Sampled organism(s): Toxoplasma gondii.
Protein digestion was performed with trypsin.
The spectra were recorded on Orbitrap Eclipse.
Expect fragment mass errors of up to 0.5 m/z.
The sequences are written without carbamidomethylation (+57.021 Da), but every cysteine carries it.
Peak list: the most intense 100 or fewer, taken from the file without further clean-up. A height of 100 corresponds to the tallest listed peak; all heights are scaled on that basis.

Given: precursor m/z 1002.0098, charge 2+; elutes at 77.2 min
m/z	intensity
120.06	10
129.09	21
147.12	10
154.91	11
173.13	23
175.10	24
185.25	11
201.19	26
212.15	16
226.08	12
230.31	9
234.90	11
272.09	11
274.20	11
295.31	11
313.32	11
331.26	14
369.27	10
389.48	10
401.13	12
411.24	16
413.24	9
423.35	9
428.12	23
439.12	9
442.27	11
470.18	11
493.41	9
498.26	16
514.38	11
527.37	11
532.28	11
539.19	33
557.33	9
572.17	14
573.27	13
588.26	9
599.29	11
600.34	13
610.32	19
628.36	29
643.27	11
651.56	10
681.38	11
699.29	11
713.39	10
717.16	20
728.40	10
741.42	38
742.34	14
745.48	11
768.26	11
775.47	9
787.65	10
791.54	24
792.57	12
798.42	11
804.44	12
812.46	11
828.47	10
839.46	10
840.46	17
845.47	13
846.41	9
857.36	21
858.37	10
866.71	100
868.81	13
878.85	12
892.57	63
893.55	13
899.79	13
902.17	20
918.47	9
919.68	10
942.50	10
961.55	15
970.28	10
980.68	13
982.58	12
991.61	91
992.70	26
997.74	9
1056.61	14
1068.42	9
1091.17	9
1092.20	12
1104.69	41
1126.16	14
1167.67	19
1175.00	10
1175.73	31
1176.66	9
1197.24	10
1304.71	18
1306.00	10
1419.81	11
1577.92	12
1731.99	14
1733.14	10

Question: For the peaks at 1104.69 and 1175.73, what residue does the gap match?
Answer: The spacing comes out at 71.04. That corresponds to alanine (A), residue mass 71.04.

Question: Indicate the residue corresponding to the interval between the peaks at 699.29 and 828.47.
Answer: They sit 129.18 apart, and that matches glutamate (E) (residue mass 129.04).

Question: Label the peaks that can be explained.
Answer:
m/z 129.09: y_1-H2O
m/z 147.12: y_1
m/z 173.13: a_2
m/z 201.19: b_2
m/z 272.09: b_3
m/z 313.32: y_3-H2O
m/z 331.26: y_3
m/z 369.27: b_4
m/z 681.38: b_8-H2O
m/z 699.29: b_8
m/z 791.54: y_7
m/z 792.57: y_7 isotope
m/z 828.47: b_9
m/z 866.71: y_17²⁺
m/z 892.57: y_8
m/z 893.55: y_8 isotope
m/z 902.17: y_18²⁺
m/z 991.61: y_9
m/z 992.70: y_9 isotope
m/z 1104.69: y_10
m/z 1175.73: y_11
m/z 1176.66: y_11 isotope
m/z 1304.71: y_12
m/z 1419.81: y_13
m/z 1577.92: y_15
m/z 1731.99: y_17
m/z 1733.14: y_17 isotope

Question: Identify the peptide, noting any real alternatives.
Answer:
- SLAPGGTDEAIVTSMNQALK, confident, 99%

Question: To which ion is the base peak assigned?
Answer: m/z 866.71 corresponds to y_17²⁺, i.e. the last 17 residues (PGGTDEAIVTSMNQALK), charge 2+.